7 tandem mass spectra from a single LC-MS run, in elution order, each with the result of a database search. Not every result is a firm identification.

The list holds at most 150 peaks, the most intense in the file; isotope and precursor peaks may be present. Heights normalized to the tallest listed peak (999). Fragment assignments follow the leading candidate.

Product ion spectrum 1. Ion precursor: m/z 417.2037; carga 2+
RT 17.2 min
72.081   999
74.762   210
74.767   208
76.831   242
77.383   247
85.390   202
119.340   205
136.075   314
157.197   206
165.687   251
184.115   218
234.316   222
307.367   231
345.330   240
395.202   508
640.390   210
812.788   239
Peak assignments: no assignments
Suggested sequence: unknown

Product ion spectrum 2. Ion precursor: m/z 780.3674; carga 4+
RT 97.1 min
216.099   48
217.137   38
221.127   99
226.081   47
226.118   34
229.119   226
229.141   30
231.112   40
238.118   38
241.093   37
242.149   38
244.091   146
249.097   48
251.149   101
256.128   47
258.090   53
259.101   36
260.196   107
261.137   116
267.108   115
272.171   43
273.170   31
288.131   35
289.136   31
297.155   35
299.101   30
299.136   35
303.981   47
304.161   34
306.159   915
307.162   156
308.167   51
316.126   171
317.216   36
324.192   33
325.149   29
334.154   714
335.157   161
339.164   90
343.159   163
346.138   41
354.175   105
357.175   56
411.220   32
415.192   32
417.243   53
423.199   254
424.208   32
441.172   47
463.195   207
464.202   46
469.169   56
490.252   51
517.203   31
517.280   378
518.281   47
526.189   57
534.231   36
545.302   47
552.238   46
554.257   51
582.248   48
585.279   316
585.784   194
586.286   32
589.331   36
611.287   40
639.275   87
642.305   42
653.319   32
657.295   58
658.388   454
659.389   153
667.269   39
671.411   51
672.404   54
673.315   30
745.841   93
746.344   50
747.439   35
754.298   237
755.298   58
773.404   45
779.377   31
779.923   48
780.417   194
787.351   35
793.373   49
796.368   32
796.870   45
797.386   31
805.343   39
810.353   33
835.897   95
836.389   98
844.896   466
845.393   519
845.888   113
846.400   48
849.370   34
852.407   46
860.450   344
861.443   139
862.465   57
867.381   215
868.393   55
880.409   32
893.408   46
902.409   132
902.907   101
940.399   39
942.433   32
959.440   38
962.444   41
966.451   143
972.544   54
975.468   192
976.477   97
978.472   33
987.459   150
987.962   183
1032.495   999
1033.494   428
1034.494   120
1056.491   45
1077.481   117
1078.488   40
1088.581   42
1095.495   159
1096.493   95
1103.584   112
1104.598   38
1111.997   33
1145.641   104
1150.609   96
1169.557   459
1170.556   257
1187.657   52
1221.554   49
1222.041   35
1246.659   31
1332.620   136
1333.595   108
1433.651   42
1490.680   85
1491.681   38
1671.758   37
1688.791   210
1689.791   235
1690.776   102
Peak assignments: no assignments
Suggested sequence: no confident match

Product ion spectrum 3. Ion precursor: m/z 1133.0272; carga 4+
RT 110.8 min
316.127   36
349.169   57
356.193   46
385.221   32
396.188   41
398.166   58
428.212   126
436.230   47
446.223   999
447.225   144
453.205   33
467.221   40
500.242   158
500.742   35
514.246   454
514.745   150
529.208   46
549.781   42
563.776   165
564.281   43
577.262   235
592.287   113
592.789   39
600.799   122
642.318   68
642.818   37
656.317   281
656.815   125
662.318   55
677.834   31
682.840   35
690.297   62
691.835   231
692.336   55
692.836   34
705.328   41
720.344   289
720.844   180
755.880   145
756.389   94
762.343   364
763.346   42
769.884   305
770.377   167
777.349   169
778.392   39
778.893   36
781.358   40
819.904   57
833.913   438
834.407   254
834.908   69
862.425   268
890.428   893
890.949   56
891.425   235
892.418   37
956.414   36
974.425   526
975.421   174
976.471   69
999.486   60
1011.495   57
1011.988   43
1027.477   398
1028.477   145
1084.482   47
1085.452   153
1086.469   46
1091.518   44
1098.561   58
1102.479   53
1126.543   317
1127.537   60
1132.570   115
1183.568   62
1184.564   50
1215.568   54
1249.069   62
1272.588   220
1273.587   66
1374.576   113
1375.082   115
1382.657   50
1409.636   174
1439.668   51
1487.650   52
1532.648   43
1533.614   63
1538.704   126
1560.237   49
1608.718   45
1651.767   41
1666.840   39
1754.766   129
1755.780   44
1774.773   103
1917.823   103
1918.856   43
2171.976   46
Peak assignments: no assignments
Suggested sequence: no reliable match

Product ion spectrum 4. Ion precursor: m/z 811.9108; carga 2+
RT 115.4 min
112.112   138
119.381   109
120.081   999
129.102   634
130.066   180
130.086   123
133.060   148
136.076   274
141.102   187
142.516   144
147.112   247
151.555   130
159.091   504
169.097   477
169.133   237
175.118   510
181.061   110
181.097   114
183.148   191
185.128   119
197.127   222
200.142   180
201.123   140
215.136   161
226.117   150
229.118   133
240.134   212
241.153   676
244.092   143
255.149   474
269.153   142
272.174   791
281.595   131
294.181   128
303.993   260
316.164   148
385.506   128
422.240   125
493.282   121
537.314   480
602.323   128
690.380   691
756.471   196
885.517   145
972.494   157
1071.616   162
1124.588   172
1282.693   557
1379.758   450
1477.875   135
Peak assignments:
  175.118 y1 +R
  756.471 y7
  885.517 y8 +E
  1071.616 y10 +SV
  1282.693 y12 +PN
  1379.758 y13 +P
  690.380 y13 2+
  244.092 b2 +DQ
Suggested sequence: DQPPNSVEGLLNALR
Match probability: 0.65

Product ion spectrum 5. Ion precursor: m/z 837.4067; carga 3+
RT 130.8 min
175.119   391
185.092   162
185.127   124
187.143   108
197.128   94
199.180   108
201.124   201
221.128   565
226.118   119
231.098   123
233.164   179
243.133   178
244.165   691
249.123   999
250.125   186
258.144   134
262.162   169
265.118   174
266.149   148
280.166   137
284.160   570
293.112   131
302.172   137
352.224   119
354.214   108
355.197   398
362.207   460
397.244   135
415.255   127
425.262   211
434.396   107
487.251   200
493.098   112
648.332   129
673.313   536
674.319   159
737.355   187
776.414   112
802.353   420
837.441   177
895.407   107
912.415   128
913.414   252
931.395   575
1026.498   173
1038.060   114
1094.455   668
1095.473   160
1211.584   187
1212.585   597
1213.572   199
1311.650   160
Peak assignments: no assignments
Suggested sequence: no reliable match

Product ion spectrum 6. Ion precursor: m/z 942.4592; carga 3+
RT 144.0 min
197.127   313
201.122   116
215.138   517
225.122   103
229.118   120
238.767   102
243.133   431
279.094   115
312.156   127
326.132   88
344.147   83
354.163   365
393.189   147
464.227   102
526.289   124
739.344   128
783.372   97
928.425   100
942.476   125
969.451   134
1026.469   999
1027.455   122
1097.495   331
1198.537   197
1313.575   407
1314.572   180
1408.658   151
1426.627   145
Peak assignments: no assignments
Suggested sequence: unknown

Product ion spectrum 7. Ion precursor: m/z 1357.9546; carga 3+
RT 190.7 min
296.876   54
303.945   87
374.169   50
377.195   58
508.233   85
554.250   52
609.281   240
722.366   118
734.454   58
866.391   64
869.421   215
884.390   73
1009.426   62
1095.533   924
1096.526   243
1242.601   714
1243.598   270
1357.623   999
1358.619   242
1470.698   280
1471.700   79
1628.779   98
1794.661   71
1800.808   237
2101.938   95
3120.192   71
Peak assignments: no assignments
Suggested sequence: unidentified

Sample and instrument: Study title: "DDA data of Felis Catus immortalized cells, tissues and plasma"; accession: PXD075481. Source organism: Felis catus. Conditions of this sample: material: brain tissue; health: healthy. Proteins were proteolysed with trypsin. These are HCD spectra acquired on Q Exactive HF.